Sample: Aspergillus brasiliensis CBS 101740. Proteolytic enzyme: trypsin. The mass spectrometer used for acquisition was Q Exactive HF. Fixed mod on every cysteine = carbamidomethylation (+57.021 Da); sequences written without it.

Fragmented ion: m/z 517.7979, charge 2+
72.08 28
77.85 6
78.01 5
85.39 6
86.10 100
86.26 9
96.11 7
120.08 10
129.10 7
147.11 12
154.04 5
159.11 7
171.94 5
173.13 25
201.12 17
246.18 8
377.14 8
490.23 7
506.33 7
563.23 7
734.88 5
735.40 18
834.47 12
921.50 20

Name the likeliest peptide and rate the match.
1. LSVNDFLVK | 99%

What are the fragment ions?
* 86.10 = imm. L/I
* 72.08 = imm. V
* 173.13 = a2
* 921.50 = y8
* 735.40 = y6
* 201.12 = b2
* 147.11 = y1
* 834.47 = y7
* 120.08 = imm. F
* 377.14 = int. NDF
* 246.18 = y2
* 490.23 = int. NDFL
* 129.10 = y1-H2O
* 506.33 = y4